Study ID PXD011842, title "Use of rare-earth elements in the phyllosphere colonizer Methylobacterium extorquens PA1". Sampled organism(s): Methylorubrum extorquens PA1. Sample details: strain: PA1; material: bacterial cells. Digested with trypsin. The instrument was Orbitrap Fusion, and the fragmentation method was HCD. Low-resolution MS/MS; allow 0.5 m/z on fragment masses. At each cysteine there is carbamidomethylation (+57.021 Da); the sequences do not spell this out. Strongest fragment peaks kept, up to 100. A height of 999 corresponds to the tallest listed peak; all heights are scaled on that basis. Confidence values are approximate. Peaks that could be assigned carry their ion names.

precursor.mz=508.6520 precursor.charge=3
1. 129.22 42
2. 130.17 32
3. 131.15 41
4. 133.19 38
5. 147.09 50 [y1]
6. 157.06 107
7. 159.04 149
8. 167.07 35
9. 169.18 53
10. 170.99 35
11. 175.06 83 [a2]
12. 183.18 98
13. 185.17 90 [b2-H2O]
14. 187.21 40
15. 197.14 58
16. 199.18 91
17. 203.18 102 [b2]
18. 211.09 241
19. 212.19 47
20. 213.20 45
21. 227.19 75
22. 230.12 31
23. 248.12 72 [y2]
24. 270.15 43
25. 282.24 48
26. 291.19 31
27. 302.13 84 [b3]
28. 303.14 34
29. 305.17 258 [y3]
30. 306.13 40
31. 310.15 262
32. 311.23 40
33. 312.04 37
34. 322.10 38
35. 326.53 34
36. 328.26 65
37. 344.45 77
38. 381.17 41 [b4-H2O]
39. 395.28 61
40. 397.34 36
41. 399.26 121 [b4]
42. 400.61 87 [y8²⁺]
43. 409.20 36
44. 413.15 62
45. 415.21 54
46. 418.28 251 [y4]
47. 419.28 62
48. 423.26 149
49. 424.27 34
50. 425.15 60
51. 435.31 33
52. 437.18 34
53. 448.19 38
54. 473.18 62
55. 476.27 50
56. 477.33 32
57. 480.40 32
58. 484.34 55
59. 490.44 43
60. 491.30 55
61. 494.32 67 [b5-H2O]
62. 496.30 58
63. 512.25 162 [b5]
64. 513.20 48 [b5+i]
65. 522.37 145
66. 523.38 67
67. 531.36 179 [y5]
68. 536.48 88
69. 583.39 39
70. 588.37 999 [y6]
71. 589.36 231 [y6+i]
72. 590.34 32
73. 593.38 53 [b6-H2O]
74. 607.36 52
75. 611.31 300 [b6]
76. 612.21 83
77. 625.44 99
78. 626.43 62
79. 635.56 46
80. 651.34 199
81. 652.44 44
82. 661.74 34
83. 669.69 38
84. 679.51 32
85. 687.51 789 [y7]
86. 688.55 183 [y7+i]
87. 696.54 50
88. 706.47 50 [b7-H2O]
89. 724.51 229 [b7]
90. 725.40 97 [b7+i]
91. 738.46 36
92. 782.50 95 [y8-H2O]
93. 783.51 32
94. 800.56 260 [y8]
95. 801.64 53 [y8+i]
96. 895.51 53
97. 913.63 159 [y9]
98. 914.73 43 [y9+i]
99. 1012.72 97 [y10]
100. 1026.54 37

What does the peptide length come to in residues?
15 residues.

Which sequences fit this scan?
{"SDVPLVLIVGLLGTK": "99%"}

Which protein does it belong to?
tetrahydrofolate synthase (BK022_18030, A0A1S1P3F1), residues 338 to 352 (not unique: other genes encoding it, 1).

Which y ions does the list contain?
y1, y2, y3, y4, y5, y6, y7, y8, y9 and y10.